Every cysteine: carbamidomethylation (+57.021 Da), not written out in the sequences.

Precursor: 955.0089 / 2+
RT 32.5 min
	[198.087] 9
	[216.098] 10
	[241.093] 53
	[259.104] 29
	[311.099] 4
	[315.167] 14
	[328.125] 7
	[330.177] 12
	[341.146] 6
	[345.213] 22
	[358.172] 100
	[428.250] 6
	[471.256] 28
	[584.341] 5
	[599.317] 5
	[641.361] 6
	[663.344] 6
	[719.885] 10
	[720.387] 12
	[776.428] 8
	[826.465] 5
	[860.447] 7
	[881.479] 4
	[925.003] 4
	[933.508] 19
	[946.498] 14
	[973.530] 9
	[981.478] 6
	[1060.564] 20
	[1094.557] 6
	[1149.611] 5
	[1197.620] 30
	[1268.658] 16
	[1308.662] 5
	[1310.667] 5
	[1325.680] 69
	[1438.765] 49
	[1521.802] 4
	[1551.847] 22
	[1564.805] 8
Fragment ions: y3 (345.213), y7 (860.447), y8 (973.530), y9 (1060.564), y10 (1197.620), y10^2+ (599.317), y11 (1268.658), y12 (1325.680), y12^2+ (663.344), y13 (1438.765), y13^2+ (719.885), y14 (1551.847), y14^2+ (776.428), b2 (259.104), b3 (358.172), b4 (471.256), b5 (584.341), b6 (641.361), b14 (1564.805), y12-NH3 (1308.662), y16-NH3^2+ (881.479), b2-H2O (241.093), b3-NH3 (341.146), a3 (330.177), p-NH3^2+ (946.498), y13^2+ 13C (720.387)
Peptide call: (+43.01)-SQVILGAHSITREEPTK
Confidence: 99%
Also possible: none
Mods: carbamylation on the N-terminus
Elemental formula: C81H137N25O28
Calculated mass: 1908.0065 Da
Share of listed intensity explained: 84%
Backbone bonds with an ion: 10 of 16
Protein match: Granzyme A (GZMA, P12544)
Protein positions: 76-92
Organism: Homo sapiens
Observed mass: 1908.003 Da
Stretches of unproven order: S1-Q2, T11-E14, P15-K17

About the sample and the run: The biological source of the sample is Homo sapiens. Conditions of this sample: clinical group: histologically normal; time: adult; material: natural killer cells; extract: basic reversed-phase peptide fractionation; method: basic reversed-phase fractionation, LTQ Orbitrap Elite; fraction: 11. Protease: trypsin. These are HCD spectra.